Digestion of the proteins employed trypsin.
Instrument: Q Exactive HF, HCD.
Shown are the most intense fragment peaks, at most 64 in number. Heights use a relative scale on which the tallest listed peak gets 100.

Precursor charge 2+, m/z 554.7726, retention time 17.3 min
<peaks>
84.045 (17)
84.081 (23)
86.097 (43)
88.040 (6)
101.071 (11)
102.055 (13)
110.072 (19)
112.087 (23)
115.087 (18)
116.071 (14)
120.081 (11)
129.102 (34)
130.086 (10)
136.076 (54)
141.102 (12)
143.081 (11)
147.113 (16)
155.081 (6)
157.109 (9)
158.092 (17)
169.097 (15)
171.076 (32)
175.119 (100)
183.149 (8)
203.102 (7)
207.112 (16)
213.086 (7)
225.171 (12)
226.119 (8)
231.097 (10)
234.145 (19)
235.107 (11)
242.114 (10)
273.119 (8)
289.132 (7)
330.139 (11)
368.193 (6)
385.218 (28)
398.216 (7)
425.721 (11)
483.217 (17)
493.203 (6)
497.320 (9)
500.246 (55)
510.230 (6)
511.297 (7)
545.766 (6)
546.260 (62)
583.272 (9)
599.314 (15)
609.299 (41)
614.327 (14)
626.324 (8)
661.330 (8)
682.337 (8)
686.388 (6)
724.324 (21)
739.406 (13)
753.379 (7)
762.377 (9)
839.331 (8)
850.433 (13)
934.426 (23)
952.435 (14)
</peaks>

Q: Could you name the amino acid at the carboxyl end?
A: Arginine (R)

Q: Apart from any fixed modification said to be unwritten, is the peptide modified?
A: Nope.

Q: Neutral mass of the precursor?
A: Neutral mass: 1107.531 Da; formula: (m/z − 1.00728) × 2.

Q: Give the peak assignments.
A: 175.119 is y1 +R | 510.230 is y4 +YGD | 609.299 is y5 +V | 724.324 is y6 +D | 952.435 is y8 +LD | 385.218 is b3 +RLD | 500.246 is b4 +D | 599.314 is b5 +V | 762.377 is b6 +Y | 934.426 is b8 +GD | 157.109 is y1-H2O | 158.092 is y1-NH3 | 273.119 is y2-NH3 | 330.139 is y3-NH3 | 493.203 is y4-NH3 | 368.193 is b3-NH3 | 483.217 is b4-NH3 | 242.114 is b4-NH3^2 | 545.766 is precursor-H2O^2 | 546.260 is precursor-NH3^2 | 86.097 is immonium L/I | 88.040 is immonium D | 112.087 is immonium R-NH3 | 136.076 is immonium Y

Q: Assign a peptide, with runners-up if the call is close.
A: RLDDVYGDR, 99%

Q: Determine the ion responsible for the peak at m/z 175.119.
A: The ion observed at m/z 175.119 is y1. It represents the last residue (R), charge 1+.